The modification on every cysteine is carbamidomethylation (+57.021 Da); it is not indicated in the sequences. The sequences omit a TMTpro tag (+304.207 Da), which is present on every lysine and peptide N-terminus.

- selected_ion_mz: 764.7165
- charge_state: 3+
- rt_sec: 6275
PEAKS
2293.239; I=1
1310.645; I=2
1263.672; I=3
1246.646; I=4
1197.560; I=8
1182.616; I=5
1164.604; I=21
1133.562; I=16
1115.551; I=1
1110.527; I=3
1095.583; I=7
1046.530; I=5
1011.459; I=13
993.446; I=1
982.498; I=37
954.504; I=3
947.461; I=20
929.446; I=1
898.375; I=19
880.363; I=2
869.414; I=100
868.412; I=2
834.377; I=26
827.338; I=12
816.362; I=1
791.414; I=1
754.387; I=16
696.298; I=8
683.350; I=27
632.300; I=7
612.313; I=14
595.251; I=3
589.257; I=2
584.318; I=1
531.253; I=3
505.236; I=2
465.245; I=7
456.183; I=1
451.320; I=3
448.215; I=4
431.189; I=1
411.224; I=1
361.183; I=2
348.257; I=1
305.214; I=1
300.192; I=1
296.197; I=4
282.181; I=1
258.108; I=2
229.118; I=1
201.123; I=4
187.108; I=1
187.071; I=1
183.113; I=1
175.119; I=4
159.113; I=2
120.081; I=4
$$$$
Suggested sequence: CFAADIISVLAMTM(ox)SGER 99%
Source protein: 26S proteasome non-ATPase regulatory subunit 2 (Psmd2, Q4FZT9) | Location: 120-137 | Observed mass: 2291.128 Da
Fragment matches: 869.414 is b5, 982.498 is b6, 683.350 is b3, 834.377 is y8-CH4SO, 1164.604 is b8-H2O, 947.461 is y9-CH4SO, 898.375 is y8, 754.387 is b4, 1133.562 is y11-CH4SO, 612.313 is b2, 1011.459 is y9, 827.338 is y7, 696.298 is y6, 1197.560 is y11, 1095.583 is b7, 465.245 is b1, 632.300 is y6-CH4SO, 1046.530 is y10-CH4SO, 1182.616 is b8, 120.081 is immonium F, 175.119 is y1, 201.123 is int(IS), 448.215 is y4, 1246.646 is y12-CH4SO, 1263.672 is b9-H2O, 595.251 is y5, 954.504 is a6, 1110.527 is y10, 531.253 is y5-CH4SO, 258.108 is int(AAD), 361.183 is y3, 159.113 is int(SV-CO), 1310.645 is y12, 880.363 is y8-H2O, 584.318 is a2, 187.108 is int(SV), 300.192 is int(ISV), 187.071 is int(AD), 431.189 is y4-NH3, 183.113 is int(IS-H2O), 282.181 is int(ISV-H2O), 229.118 is int(DI), 305.214 is cleaved tag, 993.446 is y9-H2O

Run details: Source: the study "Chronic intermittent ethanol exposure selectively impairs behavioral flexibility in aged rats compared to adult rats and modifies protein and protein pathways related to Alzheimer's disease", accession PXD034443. Organism: Rattus norvegicus. Recorded for this sample: material: hippocampus; time: aged (70 weeks old at start); tmt mix: ethanol gavage and water gavage rats; fraction: 5. The sample was digested using trypsin. Source instrument: Q Exactive HF.